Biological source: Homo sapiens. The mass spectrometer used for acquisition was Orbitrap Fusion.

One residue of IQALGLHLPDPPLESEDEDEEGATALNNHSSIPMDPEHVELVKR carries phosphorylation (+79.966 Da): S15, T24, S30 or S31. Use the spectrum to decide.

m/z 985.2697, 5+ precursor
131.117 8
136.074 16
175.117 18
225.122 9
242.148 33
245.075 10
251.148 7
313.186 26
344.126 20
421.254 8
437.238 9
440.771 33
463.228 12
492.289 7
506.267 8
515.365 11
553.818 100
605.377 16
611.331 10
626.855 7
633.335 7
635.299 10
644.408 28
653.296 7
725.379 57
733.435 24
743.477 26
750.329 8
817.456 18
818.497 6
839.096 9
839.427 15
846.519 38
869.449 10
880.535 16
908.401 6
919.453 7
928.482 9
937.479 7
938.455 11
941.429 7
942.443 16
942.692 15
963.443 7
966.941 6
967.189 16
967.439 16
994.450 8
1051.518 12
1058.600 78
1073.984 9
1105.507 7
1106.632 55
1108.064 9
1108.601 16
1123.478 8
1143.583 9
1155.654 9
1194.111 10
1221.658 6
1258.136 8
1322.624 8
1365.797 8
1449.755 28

The peptide is IQALGLHLPDPPLES(ph)EDEDEEGATALNNHSSIPMDPEHVELVKR; the site is S15. Putting the modification on S15 matches y23(3+) at 839.096, y21(2+) at 1194.111 and y23(2+) at 1258.136; putting it on T24 does not. Evidence: y18(2+) at 1051.518, y20(2+) at 1143.583 and y21(2+) at 1194.111. Fits S15. Does not fit S30. Judged by y18(2+) at 1051.518, y20(2+) at 1143.583 and y21(2+) at 1194.111, the fit is to S15 and not to S31.

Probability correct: 98%
Peak identities: {"553.818": "y9(2+)", "1058.600": "b10", "725.379": "y12(2+)", "1106.632": "y9", "846.519": "b8", "242.148": "b2", "440.771": "y7(2+)", "1449.755": "y12", "644.408": "y5", "313.186": "b3", "743.477": "y6", "733.435": "b7", "344.126": "internal-PMD", "175.117": "y1", "880.535": "y7", "839.427": "y23(3+) isotope", "463.228": "internal-HLPD", "1051.518": "y18(2+)", "515.365": "y4", "245.075": "internal-ED", "611.331": "y10(2+)", "1194.111": "y21(2+)", "1143.583": "y20(2+)", "437.238": "internal-PPLE", "928.482": "y16-H2O(2+)", "839.096": "y23(3+)", "1155.654": "b11", "1108.064": "y19(2+)", "225.122": "b2-NH3", "1365.797": "b13", "421.254": "internal-LGLH", "1258.136": "y23(2+)", "251.148": "internal-LH", "626.855": "b12(2+)", "937.479": "y16(2+)", "1221.658": "y10"}